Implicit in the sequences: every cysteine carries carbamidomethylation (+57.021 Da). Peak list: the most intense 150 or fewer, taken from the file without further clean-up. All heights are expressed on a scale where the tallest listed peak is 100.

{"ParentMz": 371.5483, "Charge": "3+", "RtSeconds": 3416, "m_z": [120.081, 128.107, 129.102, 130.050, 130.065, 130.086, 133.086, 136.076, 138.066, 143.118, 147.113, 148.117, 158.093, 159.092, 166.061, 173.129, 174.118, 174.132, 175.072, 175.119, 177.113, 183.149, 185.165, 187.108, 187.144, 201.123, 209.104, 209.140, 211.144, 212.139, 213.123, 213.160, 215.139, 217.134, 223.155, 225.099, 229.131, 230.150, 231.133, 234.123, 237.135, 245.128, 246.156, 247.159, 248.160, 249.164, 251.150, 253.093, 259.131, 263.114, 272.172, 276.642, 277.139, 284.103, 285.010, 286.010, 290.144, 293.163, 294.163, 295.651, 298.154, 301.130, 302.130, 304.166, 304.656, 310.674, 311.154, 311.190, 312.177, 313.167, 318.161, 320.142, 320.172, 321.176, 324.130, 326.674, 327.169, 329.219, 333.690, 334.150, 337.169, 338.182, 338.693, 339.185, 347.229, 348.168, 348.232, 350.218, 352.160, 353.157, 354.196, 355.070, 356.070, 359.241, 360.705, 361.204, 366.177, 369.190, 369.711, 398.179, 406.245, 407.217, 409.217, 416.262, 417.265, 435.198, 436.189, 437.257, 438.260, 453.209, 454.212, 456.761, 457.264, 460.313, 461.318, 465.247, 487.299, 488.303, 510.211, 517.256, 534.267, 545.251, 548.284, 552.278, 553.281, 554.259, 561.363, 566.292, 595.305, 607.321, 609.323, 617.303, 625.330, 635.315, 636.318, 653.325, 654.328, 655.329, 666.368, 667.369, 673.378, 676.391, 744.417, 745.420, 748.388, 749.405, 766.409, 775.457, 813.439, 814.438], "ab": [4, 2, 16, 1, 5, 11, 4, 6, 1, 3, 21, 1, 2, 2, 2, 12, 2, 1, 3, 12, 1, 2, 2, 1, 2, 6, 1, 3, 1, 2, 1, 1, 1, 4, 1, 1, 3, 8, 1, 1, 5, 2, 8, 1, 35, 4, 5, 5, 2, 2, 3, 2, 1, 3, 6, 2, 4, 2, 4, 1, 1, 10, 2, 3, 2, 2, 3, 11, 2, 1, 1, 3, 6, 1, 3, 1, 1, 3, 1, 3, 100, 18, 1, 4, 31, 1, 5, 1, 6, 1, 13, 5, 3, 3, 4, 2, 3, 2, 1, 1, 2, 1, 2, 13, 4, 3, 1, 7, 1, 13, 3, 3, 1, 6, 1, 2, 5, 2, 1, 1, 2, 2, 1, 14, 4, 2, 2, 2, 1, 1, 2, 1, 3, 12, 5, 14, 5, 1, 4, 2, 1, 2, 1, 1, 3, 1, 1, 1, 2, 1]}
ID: SLHVDTLVTK [high, 99%]
Molecular formula: C49H85N13O16; Mass error: -0.6 ppm; Cleavages seen: 8 of 9; Protein's organism: Homo sapiens
Fragment ions: 147.113 y1+ +K, 248.160 y2+ +T, 347.229 y3+ +V, 174.118 y3++, 460.313 y4+ +L, 561.363 y5+ +T, 676.391 y6+ +D, 775.457 y7+ +V, 456.761 y8++ +H, 201.123 b2+ +SL, 338.182 b3+ +H, 552.278 b5+ +VD, 276.642 b5++, 653.325 b6+ +T, 327.169 b6++, 766.409 b7+ +L, 129.102 y1-H2O+, 130.086 y1-NH3+, 230.150 y2-H2O+, 231.133 y2-NH3+, 329.219 y3-H2O+, 320.172 b3-H2O+, 534.267 b5-H2O+, 635.315 b6-H2O+, 318.161 b6-H2O++, 173.129 a2+, 625.330 a6+, 350.218 internal LHV, 352.160 internal HVD, 453.209 internal HVDT, 465.247 internal LHVD, 148.117 y1+ iso1, 174.132 a2+ iso1, 249.164 y2+ iso1, 321.176 b3-H2O+ iso1, 339.185 b3+ iso1, 348.232 y3+ iso1, 454.212 internal HVDT iso1, 457.264 y8++ iso1, 461.318 y4+ iso1, 553.281 b5+ iso1, 636.318 b6-H2O+ iso1, 654.328 b6+ iso1, 655.329 b6+ iso2

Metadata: The sample derives from Homo sapiens. Recorded for this sample: run type: fraction series; strain: HEK293; material: cells; dose: 250 µg peptide; fraction: 06. Ion dissociation was performed by HCD.